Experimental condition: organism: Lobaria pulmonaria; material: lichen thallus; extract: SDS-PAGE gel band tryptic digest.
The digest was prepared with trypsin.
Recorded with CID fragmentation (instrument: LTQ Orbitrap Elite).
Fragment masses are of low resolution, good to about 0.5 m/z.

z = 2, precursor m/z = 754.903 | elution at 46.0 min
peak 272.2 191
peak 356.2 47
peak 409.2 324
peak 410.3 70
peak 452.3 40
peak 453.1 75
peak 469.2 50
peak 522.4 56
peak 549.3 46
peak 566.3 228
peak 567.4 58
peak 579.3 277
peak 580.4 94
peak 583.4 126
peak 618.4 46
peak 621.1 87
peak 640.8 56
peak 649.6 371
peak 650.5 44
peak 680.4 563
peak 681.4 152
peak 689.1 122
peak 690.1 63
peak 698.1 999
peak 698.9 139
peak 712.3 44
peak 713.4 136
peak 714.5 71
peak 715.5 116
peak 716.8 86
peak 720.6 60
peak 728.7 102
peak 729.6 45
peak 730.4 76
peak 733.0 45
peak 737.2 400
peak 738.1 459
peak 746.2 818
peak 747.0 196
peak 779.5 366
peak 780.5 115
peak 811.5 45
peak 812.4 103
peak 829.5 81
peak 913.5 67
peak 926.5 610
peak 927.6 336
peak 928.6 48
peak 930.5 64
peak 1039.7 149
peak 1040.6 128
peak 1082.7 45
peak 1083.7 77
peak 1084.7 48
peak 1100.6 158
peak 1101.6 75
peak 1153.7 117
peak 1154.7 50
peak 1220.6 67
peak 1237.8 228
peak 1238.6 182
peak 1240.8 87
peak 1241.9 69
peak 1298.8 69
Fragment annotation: y2 at 272.2 | y3 at 409.2 | y4 at 522.4 | y5 at 579.3 | y6 at 680.4 | y7 at 779.5 | y8 at 926.5 | y9 at 1039.7 | y10 at 1153.7 | y11 at 1240.8 | y11(2+) at 621.1 | y12(2+) at 649.6 | y13(2+) at 698.1 | b4 at 356.2 | b6 at 583.4 | b7 at 730.4 | b8 at 829.5 | b9 at 930.5 | b11 at 1100.6 | b12 at 1237.8 | y13-18(2+) at 689.1 | b5-18 at 452.3 | b5-17 at 453.1 | b6-17 at 566.3 | b7-18 at 712.3 | b7-17 at 713.4 | b8-18 at 811.5 | b8-17 at 812.4 | b9-17 at 913.5 | b11-18 at 1082.7 | b11-17 at 1083.7 | b12-17 at 1220.6 | prec-18(2+) at 746.2 | y3 13C at 410.3 | b6-17 13C at 567.4 | y5 13C at 580.4 | y6 13C at 681.4 | b7-17 13C at 714.5 | y7 13C at 780.5 | y8 13C at 927.6 | b11-17 13C at 1084.7 | b11 13C at 1101.6 | y10 13C at 1154.7 | b12 13C at 1238.6 | y11 13C at 1241.9
Putative peptide: NPGSNLFVTGIHPR (confidence 0.99)
Modified residues: none | Calculated mass: 1507.7896 Da | Intensity explained: 79% | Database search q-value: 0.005 | Precursor neutral mass: 1507.791 Da